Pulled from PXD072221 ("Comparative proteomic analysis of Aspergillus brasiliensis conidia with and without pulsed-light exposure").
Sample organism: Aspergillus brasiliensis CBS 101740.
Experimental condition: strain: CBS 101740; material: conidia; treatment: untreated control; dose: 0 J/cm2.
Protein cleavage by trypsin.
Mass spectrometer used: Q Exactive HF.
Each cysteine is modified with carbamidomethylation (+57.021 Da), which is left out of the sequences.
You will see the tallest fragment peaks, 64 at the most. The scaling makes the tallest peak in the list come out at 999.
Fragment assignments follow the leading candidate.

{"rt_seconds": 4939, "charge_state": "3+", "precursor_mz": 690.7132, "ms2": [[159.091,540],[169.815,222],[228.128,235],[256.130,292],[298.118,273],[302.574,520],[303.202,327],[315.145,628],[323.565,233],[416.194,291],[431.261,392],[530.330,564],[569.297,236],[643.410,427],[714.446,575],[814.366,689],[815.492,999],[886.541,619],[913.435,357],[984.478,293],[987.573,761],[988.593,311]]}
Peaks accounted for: 303.20 y3 +GVK; 431.26 y4 +Q; 530.33 y5 +V; 643.41 y6 +L; 714.45 y7 +A; 815.49 y8 +T; 886.54 y9 +A; 987.57 y10 +T; 315.15 b2 +WQ; 416.19 b3 +T; 814.37 b7; 913.44 b8 +V; 984.48 b9 +A; 298.12 b2-17; 159.09 imm W
Putative peptide: WQTPVSDVAVTATALVQGVK, 99%
Modifications: none | Chemical formula: C93H152N24O29 | Theoretical neutral mass: 2069.1157 Da | Cleavages seen: 13 of 19 | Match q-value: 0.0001 | Organism: Aspergillus brasiliensis | Precursor neutral mass: 2069.118 Da